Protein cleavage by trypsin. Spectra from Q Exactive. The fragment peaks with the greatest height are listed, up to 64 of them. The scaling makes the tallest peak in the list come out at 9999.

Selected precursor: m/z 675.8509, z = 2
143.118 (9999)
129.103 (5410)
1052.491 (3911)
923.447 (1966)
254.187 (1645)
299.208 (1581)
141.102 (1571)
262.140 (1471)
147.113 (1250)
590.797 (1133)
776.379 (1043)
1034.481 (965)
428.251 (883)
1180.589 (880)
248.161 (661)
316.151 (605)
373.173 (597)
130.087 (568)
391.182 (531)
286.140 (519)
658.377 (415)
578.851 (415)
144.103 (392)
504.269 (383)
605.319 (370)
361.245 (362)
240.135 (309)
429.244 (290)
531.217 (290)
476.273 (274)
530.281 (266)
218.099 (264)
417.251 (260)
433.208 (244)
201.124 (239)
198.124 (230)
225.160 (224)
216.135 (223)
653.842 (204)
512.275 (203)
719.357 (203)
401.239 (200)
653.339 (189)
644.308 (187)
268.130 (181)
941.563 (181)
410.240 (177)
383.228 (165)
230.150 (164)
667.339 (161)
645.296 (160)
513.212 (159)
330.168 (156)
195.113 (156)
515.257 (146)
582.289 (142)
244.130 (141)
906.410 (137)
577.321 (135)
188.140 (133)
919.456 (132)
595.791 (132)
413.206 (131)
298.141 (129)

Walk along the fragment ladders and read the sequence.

Precursor m/z 675.8509 at 2+ works out to 1349.687 Da neutral mass.

Stepping through the y ions from the C-terminus, beginning from water plus a proton (19.018):
y1 147.113: +128.095 = K
y2 262.140: +115.027 = D
y3 391.182: +129.042 = E
y4 504.269: +113.087 = L/I
y5 605.319: +101.050 = T
y6 719.357: +114.038 = N
y7 776.379: +57.022 = G
y8 923.447: +147.068 = F
y9 1052.491: +129.044 = E
y10 1180.589: +128.098 = K
From the last y ion to the whole peptide (MH+): 170.11 = L/I with the terminal +57.02

b ladder as read from the N-terminus, with a proton (1.007) as the base:
b? 299.208: +298.201 = residues not identified by this step
b? 428.251: +129.043 = E

The matched peptide is [Carbamidomethyl]-LKEFGNTLEDK, calculated mass 1349.683 Da. The mass differences alone cannot distinguish L from I.

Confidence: strong
Annotation: 147.113 -> y1, 262.140 -> y2, 391.182 -> y3, 504.269 -> y4, 605.319 -> y5, 719.357 -> y6, 776.379 -> y7, 923.447 -> y8, 1052.491 -> y9, 1180.589 -> y10, 590.797 -> y10^2+, 299.208 -> b2, 428.251 -> b3, 129.103 -> y1-H2O, 130.087 -> y1-NH3, 244.130 -> y2-H2O, 373.173 -> y3-H2O, 1034.481 -> y9-H2O, 582.289 -> y10-NH3^2+, 410.240 -> b3-H2O, 143.118 -> a1, 667.339 -> precursor-NH3^2+